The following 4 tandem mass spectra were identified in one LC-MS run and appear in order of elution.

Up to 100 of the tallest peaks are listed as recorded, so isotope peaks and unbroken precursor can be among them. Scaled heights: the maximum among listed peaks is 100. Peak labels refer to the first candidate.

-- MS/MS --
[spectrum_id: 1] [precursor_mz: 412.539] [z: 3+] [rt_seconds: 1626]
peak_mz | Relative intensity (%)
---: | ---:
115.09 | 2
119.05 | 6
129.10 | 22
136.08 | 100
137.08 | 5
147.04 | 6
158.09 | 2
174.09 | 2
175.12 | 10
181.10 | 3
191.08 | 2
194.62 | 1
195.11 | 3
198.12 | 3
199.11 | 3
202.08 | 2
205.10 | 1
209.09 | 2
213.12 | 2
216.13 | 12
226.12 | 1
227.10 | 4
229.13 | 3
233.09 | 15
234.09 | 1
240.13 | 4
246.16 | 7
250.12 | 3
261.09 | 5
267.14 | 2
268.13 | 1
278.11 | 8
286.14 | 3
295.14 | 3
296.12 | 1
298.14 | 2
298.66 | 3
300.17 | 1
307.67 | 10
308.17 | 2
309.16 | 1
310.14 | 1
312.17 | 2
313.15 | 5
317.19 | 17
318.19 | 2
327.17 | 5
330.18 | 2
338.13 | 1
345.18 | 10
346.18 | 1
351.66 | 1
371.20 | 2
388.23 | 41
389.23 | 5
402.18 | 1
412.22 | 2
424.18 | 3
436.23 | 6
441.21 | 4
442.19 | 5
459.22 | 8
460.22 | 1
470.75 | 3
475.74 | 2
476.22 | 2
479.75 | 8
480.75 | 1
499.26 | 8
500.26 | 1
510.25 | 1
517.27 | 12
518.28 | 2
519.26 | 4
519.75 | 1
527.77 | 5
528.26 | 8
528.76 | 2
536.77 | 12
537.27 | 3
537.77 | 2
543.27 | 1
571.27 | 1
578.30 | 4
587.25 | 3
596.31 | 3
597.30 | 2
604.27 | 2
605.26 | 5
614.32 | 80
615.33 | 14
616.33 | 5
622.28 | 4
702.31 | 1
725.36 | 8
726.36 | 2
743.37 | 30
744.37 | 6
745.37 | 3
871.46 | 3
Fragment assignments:
y1 +R 175.12
y2 +A 246.16
y3 +A 317.19
y4 +A 388.23
y4²⁺ 194.62
y5 +E 517.27
y6 +P 614.32
y6²⁺ 307.67
y7 +E 743.37
y8 +K 871.46
y8²⁺ 436.23
y9²⁺ +S 479.75
y10²⁺ +N 536.77
b2 +YN 278.11
b5 +SKE 622.28
y1-NH3 158.09
y2-NH3 229.13
y3-NH3 300.17
y4-NH3 371.20
y5-H2O 499.26
y6-H2O 596.31
y6-NH3 597.30
y6-H2O²⁺ 298.66
y7-H2O 725.36
y9-H2O²⁺ 470.75
y10-H2O²⁺ 527.77
y10-NH3²⁺ 528.26
b2-NH3 261.09
b4-NH3 476.22
b5-H2O 604.27
b5-NH3 605.26
b6-NH3 702.31
b6-NH3²⁺ 351.66
a2 250.12
int(NS-CO) 174.09
int(SK-H2O) 198.12
int(EP-CO) 199.11
int(NS) 202.08
int(EP-H2O) 209.09
int(SK) 216.13
int(EP) 227.10
int(PEA) 298.14
int(NSK-H2O) 312.17
int(SKE-H2O) 327.17
int(NSK) 330.18
int(SKE) 345.18
int(NSKE) 459.22
Imm-Y 136.08
Imm-Y M+1 137.08
y6²⁺ M+1 308.17
y3 M+1 318.19
int(SKE) M+1 346.18
y4 M+1 389.23
int(NSKE) M+1 460.22
y5 M+1 518.28
y10-NH3²⁺ M+1 528.76
y10²⁺ M+1 537.27
y10²⁺ M+2 537.77
y6 M+1 615.33
y6 M+2 616.33
y7-H2O M+1 726.36
y7 M+1 744.37
y7 M+2 745.37
Assignment: YNSKEPEAAAR, 0.99

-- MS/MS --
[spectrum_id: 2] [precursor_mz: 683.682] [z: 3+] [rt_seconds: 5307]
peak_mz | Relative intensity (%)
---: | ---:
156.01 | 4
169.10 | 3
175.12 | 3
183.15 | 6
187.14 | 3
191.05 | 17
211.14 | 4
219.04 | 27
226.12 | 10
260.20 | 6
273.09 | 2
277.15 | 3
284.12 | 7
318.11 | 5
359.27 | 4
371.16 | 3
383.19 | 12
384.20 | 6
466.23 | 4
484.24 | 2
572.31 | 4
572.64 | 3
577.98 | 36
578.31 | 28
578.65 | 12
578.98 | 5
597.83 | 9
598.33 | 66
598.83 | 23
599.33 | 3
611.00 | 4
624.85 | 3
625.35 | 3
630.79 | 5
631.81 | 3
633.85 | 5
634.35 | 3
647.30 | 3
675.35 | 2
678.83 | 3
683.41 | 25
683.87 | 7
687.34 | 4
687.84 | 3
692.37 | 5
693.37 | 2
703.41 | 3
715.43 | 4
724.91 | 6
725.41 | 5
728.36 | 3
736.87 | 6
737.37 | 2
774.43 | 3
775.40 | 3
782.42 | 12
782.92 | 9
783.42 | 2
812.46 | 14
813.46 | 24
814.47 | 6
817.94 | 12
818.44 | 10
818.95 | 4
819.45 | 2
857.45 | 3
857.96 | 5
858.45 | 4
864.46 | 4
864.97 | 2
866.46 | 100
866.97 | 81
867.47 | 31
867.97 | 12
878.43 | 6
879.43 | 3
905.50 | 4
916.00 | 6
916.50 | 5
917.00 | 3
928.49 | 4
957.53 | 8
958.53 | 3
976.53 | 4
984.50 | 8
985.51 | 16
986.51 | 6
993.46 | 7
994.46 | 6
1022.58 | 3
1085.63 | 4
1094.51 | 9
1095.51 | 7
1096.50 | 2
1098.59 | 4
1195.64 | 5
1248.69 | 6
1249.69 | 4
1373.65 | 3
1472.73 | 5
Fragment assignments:
y2 +IK 260.20
y3 +V 359.27
y8 957.53
y9 +K 1085.63
y10 +Y 1248.69
y10²⁺ 624.85
y12²⁺ +SI 724.91
y13²⁺ +D 782.42
y14²⁺ +A 817.94
y15²⁺ +P 866.46
y15³⁺ 577.98
y16²⁺ +V 916.00
y16³⁺ 611.00
b2 +GC[+58.0055] 219.04
b3 +V 318.11
y15-H2O²⁺ 857.45
y15-NH3²⁺ 857.96
a2 191.05
int(PAD) 284.12
int(PADS) 371.16
int(VPAD) 383.19
int(PADSI) 484.24
int(PADSIY) 647.30
int(VPAD) M+1 384.20
y15³⁺ M+1 578.31
y15³⁺ M+2 578.65
y15³⁺ M+3 578.98
y10²⁺ M+1 625.35
y12²⁺ M+1 725.41
y13²⁺ M+1 782.92
y13²⁺ M+2 783.42
y14²⁺ M+1 818.44
y14²⁺ M+2 818.95
y14²⁺ M+3 819.45
y15-NH3²⁺ M+1 858.45
y15²⁺ M+1 866.97
y15²⁺ M+2 867.47
y15²⁺ M+3 867.97
y16²⁺ M+1 916.50
y16²⁺ M+2 917.00
y8 M+1 958.53
y10 M+1 1249.69
Assignment: GC[+58.0055]VPADSIYKNQENIVIK, 0.90

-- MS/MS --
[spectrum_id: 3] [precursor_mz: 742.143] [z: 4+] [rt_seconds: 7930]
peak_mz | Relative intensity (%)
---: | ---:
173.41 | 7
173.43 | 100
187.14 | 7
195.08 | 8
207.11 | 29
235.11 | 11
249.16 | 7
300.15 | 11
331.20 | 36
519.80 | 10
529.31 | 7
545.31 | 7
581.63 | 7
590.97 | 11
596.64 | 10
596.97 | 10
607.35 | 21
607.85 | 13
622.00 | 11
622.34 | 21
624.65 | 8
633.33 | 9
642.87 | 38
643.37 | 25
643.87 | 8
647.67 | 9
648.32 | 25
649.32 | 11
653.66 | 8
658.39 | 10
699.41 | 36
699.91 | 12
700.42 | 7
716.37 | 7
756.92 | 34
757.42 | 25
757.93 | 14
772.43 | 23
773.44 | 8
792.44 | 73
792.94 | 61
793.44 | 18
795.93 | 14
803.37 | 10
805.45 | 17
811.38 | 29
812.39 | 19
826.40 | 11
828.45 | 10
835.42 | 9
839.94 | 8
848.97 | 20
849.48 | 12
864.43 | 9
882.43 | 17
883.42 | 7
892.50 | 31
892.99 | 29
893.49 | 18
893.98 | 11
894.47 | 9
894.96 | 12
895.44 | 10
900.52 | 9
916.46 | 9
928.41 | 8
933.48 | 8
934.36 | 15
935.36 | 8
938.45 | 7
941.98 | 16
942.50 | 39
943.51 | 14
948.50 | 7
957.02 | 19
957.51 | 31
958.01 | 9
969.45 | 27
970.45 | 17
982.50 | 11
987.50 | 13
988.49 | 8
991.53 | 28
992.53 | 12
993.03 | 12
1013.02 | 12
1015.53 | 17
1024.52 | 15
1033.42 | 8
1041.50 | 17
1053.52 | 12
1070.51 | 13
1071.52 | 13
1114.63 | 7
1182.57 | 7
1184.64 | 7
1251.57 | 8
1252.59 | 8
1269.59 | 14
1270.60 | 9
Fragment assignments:
y7 772.43
y8 +K 900.52
y9 +D 1015.53
y10 +V 1114.63
y11²⁺ +V 607.35
y12²⁺ +A 642.87
y13²⁺ +I 699.41
y14²⁺ +D 756.92
y15²⁺ +A 792.44
y16²⁺ +L 848.97
y17²⁺ +S 892.50
y18²⁺ +E 957.02
b7 835.42
b8 +F 982.50
b9 +A 1053.52
b10 +E 1182.57
b11 +S 1269.59
y18-NH3²⁺ 948.50
b11-H2O 1251.57
b11-NH3 1252.59
b19-H2O²⁺ 1024.52
int(LAD) 300.15
y11²⁺ M+1 607.85
y12²⁺ M+1 643.37
y12²⁺ M+2 643.87
y13²⁺ M+1 699.91
y14²⁺ M+1 757.42
y14²⁺ M+2 757.93
y7 M+1 773.44
y15²⁺ M+1 792.94
y15²⁺ M+2 793.44
y17²⁺ M+1 892.99
y18²⁺ M+1 957.51
y18²⁺ M+2 958.01
b11 M+1 1270.60
Assignment: SKYILDDFAESLADIAVVDKPSKVEGR, 0.99

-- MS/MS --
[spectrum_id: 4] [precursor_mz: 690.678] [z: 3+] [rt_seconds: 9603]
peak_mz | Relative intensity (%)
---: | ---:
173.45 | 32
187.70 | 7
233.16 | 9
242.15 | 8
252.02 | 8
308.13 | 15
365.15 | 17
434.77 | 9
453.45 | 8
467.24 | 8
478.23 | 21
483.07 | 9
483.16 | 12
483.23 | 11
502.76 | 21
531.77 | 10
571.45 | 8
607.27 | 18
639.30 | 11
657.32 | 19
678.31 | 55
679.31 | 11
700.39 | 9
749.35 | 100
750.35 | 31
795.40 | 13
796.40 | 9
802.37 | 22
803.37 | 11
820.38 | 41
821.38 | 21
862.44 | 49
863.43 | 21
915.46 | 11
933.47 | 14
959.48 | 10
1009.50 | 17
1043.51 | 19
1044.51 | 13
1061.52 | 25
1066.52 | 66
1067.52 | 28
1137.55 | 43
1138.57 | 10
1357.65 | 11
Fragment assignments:
y2 +C[+58.0055]K 308.13
y3 +G 365.15
y4 +L 478.23
y5 +E 607.27
y6 +A 678.31
y7 +A 749.35
y8 +L 862.44
y9 +F 1009.50
y10 +G 1066.52
y11 +A 1137.55
b2 +QL 242.15
b7 657.32
b8 +Y 820.38
b9 +L 933.47
b11 +AG 1061.52
b8-H2O 802.37
b9-H2O 915.46
b11-H2O 1043.51
y6 M+1 679.31
y7 M+1 750.35
b8-H2O M+1 803.37
b8 M+1 821.38
y8 M+1 863.43
b11-H2O M+1 1044.51
y10 M+1 1067.52
Assignment: QLAGTADYLAGFLAAELGC[+58.0055]K, 0.90

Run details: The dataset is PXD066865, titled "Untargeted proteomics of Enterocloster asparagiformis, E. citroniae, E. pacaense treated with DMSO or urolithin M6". Anaerobic cultures treated 4 h with 50 µM urolithin M6 or DMSO; cells pelleted, PBS-washed, sonicated in Tris/NaCl lysis buffer with protease inhibitors; soluble proteins analysed by untargeted LC-MS/MS on an Orbitrap Fusion. The sample: material: cell lysate; treatment: vehicle (DMSO); time: 4 h. Protease for the digest: trypsin. Recorded on Orbitrap Fusion.